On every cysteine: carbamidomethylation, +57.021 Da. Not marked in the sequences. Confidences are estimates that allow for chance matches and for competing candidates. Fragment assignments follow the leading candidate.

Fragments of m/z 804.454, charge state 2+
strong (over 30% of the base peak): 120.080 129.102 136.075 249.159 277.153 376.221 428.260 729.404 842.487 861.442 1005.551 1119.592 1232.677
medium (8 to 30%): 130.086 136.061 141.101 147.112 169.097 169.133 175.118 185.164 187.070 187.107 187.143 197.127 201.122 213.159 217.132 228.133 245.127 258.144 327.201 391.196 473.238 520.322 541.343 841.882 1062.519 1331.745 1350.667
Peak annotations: {"175.118": "y1+", "428.260": "y4+", "541.343": "y5+", "729.404": "y7+", "842.487": "y8+", "1005.551": "y9+", "1119.592": "y10+", "1232.677": "y11+", "1331.745": "y12+", "277.153": "b2+", "376.221": "b3+", "249.159": "a2+", "169.133": "internal-PV-CO", "185.164": "internal-IV-CO", "197.127": "internal-PV", "213.159": "internal-IV", "228.133": "internal-LN", "327.201": "internal-VLN", "391.196": "internal-LNY", "136.075": "imm. Y"}
Shortlist:
- YIVLNYLGMLPVGR, 99%
Modifications: none
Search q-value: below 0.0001
From protein: BCL2 like 13 (bcl2l13, A0A671UDI9)
Order taken from the database: Y1-I2, G8-M9, P11-G13

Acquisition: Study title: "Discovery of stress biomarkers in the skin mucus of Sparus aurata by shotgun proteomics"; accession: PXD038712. Taxonomy: Sparus aurata. Conditions of this sample: material: skin mucus; treatment: hypoxia. enzyme=trypsin. The data come from Q Exactive.